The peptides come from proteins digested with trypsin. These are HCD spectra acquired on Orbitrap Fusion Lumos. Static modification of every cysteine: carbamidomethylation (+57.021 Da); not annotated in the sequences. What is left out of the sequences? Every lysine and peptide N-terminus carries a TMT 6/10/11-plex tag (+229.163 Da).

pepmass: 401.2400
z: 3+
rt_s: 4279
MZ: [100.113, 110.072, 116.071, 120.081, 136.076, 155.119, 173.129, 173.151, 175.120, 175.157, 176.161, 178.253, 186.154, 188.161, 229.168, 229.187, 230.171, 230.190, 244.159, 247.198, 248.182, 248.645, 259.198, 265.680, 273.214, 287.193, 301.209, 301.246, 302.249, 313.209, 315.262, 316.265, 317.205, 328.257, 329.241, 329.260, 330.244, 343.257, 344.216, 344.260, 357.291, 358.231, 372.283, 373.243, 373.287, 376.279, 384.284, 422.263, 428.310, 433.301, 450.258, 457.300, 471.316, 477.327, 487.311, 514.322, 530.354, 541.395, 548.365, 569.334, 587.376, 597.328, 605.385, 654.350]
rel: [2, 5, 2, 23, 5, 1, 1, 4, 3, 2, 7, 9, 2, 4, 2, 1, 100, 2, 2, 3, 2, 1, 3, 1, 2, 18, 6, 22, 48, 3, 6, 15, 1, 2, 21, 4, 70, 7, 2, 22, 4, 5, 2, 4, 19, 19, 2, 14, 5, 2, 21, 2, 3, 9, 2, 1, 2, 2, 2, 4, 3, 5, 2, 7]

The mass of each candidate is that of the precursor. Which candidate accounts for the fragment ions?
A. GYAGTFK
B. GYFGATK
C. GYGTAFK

(B)

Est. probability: 0.99
Fragment matches:
| m/z | ion |
|---|---|
| 376.279 | y1 |
| 477.327 | y2 |
| 548.365 | y3 |
| 605.385 | y4 |
| 287.193 | b1 |
| 450.258 | b2 |
| 597.328 | b3 |
| 654.350 | b4 |
| 530.354 | y3-18 |
| 265.680 | y3-18^2 |
| 587.376 | y4-18 |
| 259.198 | a1 |
| 422.263 | a2 |
| 569.334 | a3 |
| 120.081 | imm F |
| 136.076 | imm Y |
| 230.171 | whole tag |